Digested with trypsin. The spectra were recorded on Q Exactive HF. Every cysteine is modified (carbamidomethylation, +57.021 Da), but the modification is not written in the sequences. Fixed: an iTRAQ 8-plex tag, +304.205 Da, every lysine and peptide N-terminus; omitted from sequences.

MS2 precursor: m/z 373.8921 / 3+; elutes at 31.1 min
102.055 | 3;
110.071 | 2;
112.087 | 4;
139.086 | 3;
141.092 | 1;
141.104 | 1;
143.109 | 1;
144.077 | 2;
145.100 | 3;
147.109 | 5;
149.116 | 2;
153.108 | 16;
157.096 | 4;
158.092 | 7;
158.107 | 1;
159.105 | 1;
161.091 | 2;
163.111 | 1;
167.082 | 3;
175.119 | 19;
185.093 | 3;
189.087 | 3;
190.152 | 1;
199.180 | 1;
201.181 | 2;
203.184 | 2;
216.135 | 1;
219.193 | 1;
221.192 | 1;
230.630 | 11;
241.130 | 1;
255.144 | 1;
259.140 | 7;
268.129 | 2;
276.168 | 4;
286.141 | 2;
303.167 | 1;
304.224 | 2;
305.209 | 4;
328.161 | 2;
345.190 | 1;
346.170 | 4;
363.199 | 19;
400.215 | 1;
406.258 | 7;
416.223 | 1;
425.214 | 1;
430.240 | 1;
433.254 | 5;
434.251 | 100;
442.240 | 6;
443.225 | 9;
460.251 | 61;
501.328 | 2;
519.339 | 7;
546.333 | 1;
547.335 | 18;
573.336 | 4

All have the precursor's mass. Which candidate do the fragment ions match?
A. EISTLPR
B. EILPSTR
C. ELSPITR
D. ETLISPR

B, namely EILPSTR. Matched ions (b and y): 4 for A, 8 for B, 5 for C and 2 for D.

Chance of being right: 99%
Explained peaks: 434.251 b1, 460.251 y4, 363.199 y3, 175.119 y1, 547.335 b2, 230.630 y4²⁺, 443.225 y4-NH3, 259.140 y2-NH3, 406.258 a1, 519.339 a2, 158.092 y1-NH3, 442.240 y4-H2O, 276.168 y2, 112.087 immonium R-NH3, 157.096 int(PS-CO), 573.336 y5, 346.170 y3-NH3, 102.055 immonium E, 167.082 int(PS-H2O), 189.087 int(ST), 185.093 int(PS), 268.129 int(PST-H2O), 286.141 int(PST), 161.091 int(ST-CO), 345.190 y3-H2O